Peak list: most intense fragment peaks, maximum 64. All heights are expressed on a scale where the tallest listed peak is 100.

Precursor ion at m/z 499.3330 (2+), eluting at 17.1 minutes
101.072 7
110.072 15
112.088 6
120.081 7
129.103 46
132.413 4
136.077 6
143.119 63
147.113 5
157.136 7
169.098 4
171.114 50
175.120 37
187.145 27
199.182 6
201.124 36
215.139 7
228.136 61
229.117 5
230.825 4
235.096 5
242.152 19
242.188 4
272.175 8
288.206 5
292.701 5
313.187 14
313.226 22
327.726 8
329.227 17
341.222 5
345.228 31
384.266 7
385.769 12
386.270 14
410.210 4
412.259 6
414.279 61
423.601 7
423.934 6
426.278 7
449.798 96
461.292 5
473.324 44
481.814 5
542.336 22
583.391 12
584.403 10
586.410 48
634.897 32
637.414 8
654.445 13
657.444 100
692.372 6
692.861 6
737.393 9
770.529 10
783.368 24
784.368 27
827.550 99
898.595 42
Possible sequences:
- VAGLALKGIR, firm
PTMs: none | Elemental formula: C45H84N14O11 | Calculated mass: 996.6444 Da | Error: +7.1 ppm | Share of listed intensity explained: 67% | Bond coverage: 9 of 9 | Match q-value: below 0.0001 | Source protein: Dipicolinic acid synthetase, A subunit (DEACI_0973, A0A8S0WQB5) | Observed mass: 996.651 Da | Order not shown by the fragments: none
Peaks accounted for:
112.09  R-17 immonium
143.12  a2
171.11  b2
175.12  y1
228.14  b3
242.15  int AGL
242.19  int LK
288.21  y2
313.19  int AGLA
313.23  a4
329.23  y6^2
341.22  b4
345.23  y3
384.27  a5
385.77  y7^2
412.26  b5
414.28  y8^2
449.80  y9^2
473.32  y4
586.41  y5
657.44  y6
770.53  y7
827.55  y8
898.60  y9

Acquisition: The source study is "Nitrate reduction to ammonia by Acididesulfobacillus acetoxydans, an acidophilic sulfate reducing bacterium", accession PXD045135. Organism(s): Acididesulfobacillus acetoxydans. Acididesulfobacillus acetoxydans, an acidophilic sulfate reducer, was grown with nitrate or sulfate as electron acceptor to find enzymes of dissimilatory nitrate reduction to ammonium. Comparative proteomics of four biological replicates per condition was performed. The proteins underwent trypsin digestion. Fragmentation: HCD; instrument: Orbitrap Exploris 480.